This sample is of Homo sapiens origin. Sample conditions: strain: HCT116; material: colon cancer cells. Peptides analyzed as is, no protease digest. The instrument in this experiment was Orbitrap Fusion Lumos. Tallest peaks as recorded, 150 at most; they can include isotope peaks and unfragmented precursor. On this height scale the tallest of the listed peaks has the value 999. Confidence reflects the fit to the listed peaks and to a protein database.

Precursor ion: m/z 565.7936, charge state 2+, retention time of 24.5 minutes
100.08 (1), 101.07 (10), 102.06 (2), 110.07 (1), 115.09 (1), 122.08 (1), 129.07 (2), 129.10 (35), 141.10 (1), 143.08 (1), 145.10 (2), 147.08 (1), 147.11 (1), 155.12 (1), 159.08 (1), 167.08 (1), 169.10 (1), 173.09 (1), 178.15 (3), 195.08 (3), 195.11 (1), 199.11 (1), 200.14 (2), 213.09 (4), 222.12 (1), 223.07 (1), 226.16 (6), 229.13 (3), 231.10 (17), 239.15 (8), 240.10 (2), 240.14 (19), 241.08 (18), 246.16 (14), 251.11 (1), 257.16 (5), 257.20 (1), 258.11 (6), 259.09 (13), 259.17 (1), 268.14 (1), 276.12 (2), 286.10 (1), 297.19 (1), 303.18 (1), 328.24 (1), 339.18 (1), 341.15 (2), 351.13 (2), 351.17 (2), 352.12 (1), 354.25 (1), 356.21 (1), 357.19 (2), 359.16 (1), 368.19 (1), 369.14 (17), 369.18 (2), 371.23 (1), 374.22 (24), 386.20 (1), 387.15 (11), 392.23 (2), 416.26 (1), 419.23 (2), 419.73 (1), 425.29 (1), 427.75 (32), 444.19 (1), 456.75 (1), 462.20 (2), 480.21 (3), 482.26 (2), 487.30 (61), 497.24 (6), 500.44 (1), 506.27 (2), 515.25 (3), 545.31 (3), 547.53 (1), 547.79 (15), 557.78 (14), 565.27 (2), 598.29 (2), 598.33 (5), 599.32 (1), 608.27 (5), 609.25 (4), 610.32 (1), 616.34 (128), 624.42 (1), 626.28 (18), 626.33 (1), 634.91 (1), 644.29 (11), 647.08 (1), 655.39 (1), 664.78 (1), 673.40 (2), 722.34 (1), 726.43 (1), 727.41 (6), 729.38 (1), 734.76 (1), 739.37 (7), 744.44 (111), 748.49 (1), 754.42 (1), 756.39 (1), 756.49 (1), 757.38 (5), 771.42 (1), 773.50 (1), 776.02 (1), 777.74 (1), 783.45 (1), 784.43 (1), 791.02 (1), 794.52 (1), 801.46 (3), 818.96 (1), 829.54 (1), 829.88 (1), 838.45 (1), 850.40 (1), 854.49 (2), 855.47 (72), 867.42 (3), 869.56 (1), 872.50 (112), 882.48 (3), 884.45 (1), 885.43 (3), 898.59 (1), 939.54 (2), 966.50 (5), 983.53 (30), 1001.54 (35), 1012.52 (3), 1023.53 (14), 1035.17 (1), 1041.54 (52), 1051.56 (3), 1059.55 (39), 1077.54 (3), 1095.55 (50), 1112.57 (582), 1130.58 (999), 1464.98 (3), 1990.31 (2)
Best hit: EEQKELQRA
Assignment confidence: 99%
Monoisotopic mass: 1129.5728 Da
Share of listed intensity explained: 67%
Cleavages seen: 8 of 8
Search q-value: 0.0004
Precursor neutral mass: 1129.573 Da
Residues the ladder does not order: none
Interpreted peaks:
246.16: y2
374.22: y3
487.30: y4
616.34: y5
744.44: y6
872.50: y7
1001.54: y8
259.09: b2
387.15: b3
515.25: b4
644.29: b5
757.38: b6
885.43: b7
1041.54: b8
229.13: y2-NH3
356.21: y3-H2O
357.19: y3-NH3
598.33: y5-H2O
599.32: y5-NH3
726.43: y6-H2O
727.41: y6-NH3
854.49: y7-H2O
855.47: y7-NH3
427.75: y7-H2O^2
983.53: y8-H2O
241.08: b2-H2O
369.14: b3-H2O
497.24: b4-H2O
626.28: b5-H2O
739.37: b6-H2O
867.42: b7-H2O
1023.53: b8-H2O
102.06: a1
231.10: a2
359.16: a3
729.38: a6
1130.58: prec
368.19: EQK-H2O internal
371.23: KEL internal
386.20: EQK internal
101.07: imm Q